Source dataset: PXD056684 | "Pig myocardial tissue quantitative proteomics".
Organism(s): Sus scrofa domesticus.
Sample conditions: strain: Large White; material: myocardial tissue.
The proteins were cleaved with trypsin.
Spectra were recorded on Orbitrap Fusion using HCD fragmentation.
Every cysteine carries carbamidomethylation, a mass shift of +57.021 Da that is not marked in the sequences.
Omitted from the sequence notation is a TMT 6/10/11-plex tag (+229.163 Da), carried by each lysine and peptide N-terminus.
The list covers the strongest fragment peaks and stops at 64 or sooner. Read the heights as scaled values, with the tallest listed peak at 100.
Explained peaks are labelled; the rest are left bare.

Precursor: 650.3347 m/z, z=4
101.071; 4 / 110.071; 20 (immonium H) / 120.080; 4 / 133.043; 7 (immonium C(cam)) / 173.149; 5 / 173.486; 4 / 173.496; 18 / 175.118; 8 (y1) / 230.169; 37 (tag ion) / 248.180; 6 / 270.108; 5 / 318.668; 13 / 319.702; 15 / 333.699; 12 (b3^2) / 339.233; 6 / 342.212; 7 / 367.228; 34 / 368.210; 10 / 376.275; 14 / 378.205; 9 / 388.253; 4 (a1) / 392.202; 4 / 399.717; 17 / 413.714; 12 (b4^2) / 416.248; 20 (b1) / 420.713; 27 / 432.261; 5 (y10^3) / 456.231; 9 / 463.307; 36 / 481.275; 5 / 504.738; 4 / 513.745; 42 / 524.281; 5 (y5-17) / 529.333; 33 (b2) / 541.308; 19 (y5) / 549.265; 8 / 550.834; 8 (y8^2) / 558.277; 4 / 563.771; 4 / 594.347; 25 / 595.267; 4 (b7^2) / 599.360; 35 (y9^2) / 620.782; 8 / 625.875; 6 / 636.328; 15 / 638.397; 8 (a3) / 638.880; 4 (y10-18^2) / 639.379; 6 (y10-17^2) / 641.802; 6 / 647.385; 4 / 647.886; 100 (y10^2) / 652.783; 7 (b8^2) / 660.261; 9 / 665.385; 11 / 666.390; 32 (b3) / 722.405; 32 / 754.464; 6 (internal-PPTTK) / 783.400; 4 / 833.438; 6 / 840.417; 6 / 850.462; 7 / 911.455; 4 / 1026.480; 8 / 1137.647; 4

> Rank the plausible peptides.
WLHCM[Oxidation]TDDPPTTKPPTAR (99%)
Likely interfering peptide: HPGDFGADAQGAMSK/3 at m/z 649.66, with 376.275 y1, 463.307 y2, 594.347 y3, 636.328 b4, 665.385 y4, 722.405 y5, 783.400 b5, 840.417 b6, 850.462 y6, 911.455 b7, 1026.480 b8